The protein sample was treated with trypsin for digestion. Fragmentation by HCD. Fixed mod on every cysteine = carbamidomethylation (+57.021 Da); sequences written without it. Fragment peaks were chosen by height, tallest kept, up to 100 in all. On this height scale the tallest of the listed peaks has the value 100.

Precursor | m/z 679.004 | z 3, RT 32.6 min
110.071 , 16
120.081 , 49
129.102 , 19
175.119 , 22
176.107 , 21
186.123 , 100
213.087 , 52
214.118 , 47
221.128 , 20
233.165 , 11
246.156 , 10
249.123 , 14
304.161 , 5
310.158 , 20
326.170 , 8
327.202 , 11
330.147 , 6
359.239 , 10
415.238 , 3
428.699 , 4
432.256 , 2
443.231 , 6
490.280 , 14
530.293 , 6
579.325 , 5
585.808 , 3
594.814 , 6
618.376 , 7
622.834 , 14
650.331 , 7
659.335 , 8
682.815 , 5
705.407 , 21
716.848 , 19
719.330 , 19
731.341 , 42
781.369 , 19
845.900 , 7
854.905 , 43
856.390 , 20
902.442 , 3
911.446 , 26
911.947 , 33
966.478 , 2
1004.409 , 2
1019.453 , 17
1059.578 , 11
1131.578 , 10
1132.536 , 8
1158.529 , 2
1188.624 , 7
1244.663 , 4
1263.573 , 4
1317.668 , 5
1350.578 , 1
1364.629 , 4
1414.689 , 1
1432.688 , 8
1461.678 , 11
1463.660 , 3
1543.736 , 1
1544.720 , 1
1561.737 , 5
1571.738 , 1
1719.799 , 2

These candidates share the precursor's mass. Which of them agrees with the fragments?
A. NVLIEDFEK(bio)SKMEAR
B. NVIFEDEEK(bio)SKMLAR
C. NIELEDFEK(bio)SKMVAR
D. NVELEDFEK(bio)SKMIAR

Answer: B, NVIFEDEEK(bio)SKMLAR.

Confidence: 0.90
Identified fragments:
186.123: a2
120.081: imm. F
214.118: b2
854.905: y12++
911.947: y13++ isotope
911.446: y13++
175.119: y1
705.407: y6
781.369: y11++
716.848: y10++
490.280: y4
1059.578: y7
327.202: b3
246.156: y2
359.239: y3
659.335: y9++
1432.688: y10
650.331: y9-H2O++
618.376: y5
1188.624: y8
845.900: y12-H2O++
530.293: y7++
594.814: y8++
1561.737: y11
1317.668: y9
585.808: y8-H2O++
902.442: y13-H2O++
1414.689: y10-H2O